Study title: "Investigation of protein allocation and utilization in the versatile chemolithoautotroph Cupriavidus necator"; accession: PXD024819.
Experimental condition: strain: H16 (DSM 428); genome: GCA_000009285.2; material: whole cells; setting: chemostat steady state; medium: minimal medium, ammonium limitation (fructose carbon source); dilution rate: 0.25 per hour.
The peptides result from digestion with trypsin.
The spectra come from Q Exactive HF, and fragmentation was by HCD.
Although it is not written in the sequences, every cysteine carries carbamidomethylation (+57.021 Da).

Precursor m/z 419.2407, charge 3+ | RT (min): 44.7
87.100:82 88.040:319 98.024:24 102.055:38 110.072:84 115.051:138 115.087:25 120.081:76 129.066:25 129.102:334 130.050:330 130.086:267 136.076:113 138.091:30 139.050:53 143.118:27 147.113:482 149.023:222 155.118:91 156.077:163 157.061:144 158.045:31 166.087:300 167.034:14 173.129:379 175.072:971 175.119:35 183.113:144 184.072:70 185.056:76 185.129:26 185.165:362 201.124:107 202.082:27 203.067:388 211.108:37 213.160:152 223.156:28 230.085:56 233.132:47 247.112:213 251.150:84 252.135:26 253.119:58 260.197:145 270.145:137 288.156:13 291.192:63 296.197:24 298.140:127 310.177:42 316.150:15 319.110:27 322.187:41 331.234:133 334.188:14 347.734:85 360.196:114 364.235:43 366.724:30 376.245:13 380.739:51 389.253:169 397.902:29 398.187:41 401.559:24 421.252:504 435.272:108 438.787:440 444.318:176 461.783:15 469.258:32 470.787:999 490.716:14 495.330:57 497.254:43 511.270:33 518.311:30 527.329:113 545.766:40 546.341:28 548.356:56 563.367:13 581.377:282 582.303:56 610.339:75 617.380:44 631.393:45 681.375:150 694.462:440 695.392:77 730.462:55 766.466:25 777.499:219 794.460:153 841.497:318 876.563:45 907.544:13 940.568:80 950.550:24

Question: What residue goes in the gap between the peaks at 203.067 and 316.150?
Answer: gap=113.083; residue=leucine or isoleucine (L/I); residue mass=113.084

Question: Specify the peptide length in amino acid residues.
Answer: 11 residues in total.

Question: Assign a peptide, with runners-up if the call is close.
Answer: DSIVM[Oxidation]LHLALK
How sure: 99%

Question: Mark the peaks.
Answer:
mz,ion
147.113,y1 +K
260.197,y2 +L
331.234,y3 +A
444.318,y4 +L
581.377,y5 +H
291.192,y5(2+)
694.462,y6 +L
347.734,y6(2+)
841.497,y7 +M[Oxidation]
421.252,y7(2+)
940.568,y8 +V
470.787,y8(2+)
527.329,y9(2+) +I
203.067,b2 +DS
316.150,b3 +I
129.102,y1-H2O
130.086,y1-NH3
777.499,y7-CH4SO
389.253,y7-CH4SO(2+)
876.563,y8-CH4SO
438.787,y8-CH4SO(2+)
495.330,y9-CH4SO(2+)
185.056,b2-H2O
298.140,b3-H2O
88.040,a1
175.072,a2
288.156,a3
173.129,int SI-CO
183.113,int SI-H2O
185.129,int LA
185.165,int IV-CO
201.124,int SI
213.160,int IV
223.156,int LH-CO
247.112,int VM[Oxidation]
251.150,int LH
322.187,int HLA
360.196,int IVM[Oxidation]
364.235,int LHL
398.187,int M[Oxidation]LH
435.272,int LHLA
497.254,int VM[Oxidation]LH
511.270,int M[Oxidation]LHL
110.072,imm(H)